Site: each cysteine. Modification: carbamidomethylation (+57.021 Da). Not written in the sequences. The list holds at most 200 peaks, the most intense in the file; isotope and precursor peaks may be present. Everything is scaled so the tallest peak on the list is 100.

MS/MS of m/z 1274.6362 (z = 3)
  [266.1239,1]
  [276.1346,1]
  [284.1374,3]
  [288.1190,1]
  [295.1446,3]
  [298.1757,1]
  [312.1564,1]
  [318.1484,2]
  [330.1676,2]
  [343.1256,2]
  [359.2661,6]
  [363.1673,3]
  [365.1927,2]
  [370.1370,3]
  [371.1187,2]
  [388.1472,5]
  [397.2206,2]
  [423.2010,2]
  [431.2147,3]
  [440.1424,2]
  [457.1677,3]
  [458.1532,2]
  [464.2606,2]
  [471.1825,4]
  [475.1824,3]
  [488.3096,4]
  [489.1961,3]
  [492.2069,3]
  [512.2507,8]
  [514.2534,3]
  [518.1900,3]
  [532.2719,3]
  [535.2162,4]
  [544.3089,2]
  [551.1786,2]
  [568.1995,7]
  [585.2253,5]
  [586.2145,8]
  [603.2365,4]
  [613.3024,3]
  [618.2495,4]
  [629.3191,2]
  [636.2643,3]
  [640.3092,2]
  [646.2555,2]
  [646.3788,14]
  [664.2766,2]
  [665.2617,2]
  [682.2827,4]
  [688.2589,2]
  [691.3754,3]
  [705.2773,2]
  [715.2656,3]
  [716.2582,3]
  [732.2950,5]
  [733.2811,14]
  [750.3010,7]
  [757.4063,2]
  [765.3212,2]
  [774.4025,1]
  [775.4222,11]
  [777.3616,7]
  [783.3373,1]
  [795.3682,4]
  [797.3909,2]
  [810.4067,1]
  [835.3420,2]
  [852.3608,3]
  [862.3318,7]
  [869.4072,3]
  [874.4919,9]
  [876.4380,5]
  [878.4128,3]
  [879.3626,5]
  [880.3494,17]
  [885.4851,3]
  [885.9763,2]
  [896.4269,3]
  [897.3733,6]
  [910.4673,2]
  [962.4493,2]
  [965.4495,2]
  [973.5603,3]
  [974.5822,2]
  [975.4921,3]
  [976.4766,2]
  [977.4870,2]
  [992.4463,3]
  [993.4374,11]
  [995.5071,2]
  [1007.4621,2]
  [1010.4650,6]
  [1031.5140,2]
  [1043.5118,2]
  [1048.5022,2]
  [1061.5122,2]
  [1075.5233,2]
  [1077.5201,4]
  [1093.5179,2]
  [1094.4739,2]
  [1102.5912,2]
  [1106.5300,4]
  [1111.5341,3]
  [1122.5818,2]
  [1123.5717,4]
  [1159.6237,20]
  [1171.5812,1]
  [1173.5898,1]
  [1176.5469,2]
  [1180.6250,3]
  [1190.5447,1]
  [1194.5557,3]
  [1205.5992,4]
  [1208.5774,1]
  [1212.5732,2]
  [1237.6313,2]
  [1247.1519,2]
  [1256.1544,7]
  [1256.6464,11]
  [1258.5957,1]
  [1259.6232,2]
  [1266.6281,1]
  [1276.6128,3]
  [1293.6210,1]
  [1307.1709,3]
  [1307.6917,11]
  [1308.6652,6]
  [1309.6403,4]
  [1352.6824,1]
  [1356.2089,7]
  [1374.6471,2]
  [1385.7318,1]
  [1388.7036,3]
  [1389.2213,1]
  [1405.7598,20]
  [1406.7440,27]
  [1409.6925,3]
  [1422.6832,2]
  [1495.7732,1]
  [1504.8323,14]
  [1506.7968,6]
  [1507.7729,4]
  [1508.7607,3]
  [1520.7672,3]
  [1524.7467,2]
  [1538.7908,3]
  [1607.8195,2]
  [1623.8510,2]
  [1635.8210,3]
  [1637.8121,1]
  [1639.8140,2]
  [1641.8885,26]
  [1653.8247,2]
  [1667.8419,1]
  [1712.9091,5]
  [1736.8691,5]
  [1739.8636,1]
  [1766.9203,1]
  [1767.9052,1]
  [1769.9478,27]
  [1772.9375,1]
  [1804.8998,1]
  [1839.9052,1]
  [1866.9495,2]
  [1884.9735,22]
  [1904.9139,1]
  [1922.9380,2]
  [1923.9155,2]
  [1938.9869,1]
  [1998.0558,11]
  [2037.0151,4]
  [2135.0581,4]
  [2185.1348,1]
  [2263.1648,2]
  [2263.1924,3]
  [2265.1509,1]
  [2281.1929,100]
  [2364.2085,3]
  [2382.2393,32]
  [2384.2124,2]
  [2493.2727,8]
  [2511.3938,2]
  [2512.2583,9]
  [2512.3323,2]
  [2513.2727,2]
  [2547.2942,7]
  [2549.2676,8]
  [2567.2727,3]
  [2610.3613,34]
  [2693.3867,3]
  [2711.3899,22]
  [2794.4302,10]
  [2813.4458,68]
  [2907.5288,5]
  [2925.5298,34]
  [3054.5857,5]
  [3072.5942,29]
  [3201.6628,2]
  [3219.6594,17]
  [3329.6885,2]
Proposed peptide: NTN(deam)GSQFFITTVETPWLDGAHVVFGEVVEGTELVK
Certainty: fairly high
Other contenders: N(deam)TNGSQFFITTVETPWLDGAHVVFGEVVEGTELVK [very low]
Calculated mass: 3820.8836 Da | Error: +0.8 ppm | Bond coverage: 26 of 34 | From protein: Peptidyl-prolyl cis-trans isomerase (ppiA, A0ABY3Z806) | Taxon: Streptomyces rimosus
Fragment matches (top candidate): y3 359.2661 | y4 488.3096 | y6 646.3788 | y7 775.4222 | y8 874.4919 | y9 973.5603 | y10 1102.5912 | y11 1159.6237 | y13 1405.7598 | y14 1504.8323 | y15 1641.8885 | y16 1712.9091 | y17 1769.9478 | y17++ 885.4851 | y18 1884.9735 | y19 1998.0558 | y21 2281.1929 | y22 2382.2393 | y23++ 1256.1544 | y24 2610.3613 | y25 2711.3899 | y25++ 1356.2089 | y26++ 1406.7440 | y27 2925.5298 | y28 3072.5942 | y29 3219.6594 | b4 388.1472 | b5 475.1824 | b6 603.2365 | b7 750.3010 | b8 897.3733 | b9 1010.4650 | y7-H2O 757.4063 | y18-H2O 1866.9495 | y21-H2O 2263.1924 | y22-H2O 2364.2085 | y23-H2O 2493.2727 | y23-H2O++ 1247.1519 | y25-H2O 2693.3867 | y26-H2O 2794.4302 | y27-H2O 2907.5288 | y28-H2O 3054.5857 | y29-H2O 3201.6628 | y30-H2O 3329.6885 | b4-H2O 370.1370 | b4-NH3 371.1187 | b5-H2O 457.1677 | b5-NH3 458.1532 | b6-H2O 585.2253 | b6-NH3 586.2145 | b7-H2O 732.2950 | b7-NH3 733.2811 | b8-H2O 879.3626 | b8-NH3 880.3494 | b9-H2O 992.4463 | b9-NH3 993.4374 | b10-NH3 1094.4739 | b11-H2O 1194.5557 | b12-H2O 1293.6210 | GAH internal 266.1239 | QF internal 276.1346 | PW internal 284.1374 | EGT internal 288.1190 | FF internal 295.1446 | TVE-H2O internal 312.1564 | TVE internal 330.1676 | SQF internal 363.1673 | GAHV internal 365.1927 | PWL internal 397.2206 | QFF internal 423.2010 | TTVE internal 431.2147 | PWLD internal 512.2507 | PWLDGA internal 640.3092 | y17++ iso1 885.9763 | y23++ iso1 1256.6464

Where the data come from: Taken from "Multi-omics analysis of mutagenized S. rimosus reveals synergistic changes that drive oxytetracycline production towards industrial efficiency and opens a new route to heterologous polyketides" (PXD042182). Biological source: Streptomyces rimosus subsp. rimosus. The sample: material: cells. Protein digestion was performed with trypsin. The instrument was Q Exactive HF. Fragments with a clear isotope pattern were recalculated as singly charged ions.